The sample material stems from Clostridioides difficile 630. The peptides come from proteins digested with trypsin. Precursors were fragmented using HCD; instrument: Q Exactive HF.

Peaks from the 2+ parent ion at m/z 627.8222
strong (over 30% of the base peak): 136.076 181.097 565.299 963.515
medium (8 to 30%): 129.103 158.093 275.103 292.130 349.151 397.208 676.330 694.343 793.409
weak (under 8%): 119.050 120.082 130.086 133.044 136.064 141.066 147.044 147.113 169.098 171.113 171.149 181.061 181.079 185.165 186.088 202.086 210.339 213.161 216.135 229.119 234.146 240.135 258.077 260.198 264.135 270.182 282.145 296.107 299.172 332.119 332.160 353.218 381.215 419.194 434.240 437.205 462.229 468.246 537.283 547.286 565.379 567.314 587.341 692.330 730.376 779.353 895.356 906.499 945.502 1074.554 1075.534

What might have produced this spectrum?
YQGLVEPAYSK
Confidence: 99%

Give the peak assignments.
129.103: y1-H2O | 130.086: y1-NH3 | 136.076: imm. Y | 147.113: y1 | 158.093: int(QG-CO) | 169.098: int(PA) | 171.113: int(GL) | 185.165: int(LV-CO) | 186.088: int(QG) | 213.161: int(LV) | 216.135: y2-H2O | 229.119: int(VE) | 234.146: y2 | 264.135: a2 | 270.182: int(GLV) | 275.103: b2-NH3 | 292.130: b2 | 299.172: int(QGL) | 332.160: int(PAY) | 349.151: b3 | 397.208: y3 | 419.194: int(PAYS) | 468.246: y4 | 537.283: y10-H2O(2+) | 547.286: y5-H2O | 565.299: y5 | 676.330: y6-H2O | 694.343: y6 | 793.409: y7 | 906.499: y8 | 945.502: y9-H2O | 963.515: y9 | 1074.554: y10-NH3

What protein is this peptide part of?
3-mercaptopyruvate sulfurtransferase (sseA, Q18C56), residues 182 to 192.

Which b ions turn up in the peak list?
b2 and b3.

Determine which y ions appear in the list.
y1, y2, y3, y4, y5, y6, y7, y8 and y9.

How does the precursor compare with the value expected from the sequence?
The calculated m/z comes out at 627.8219, for an error of +0.5 ppm.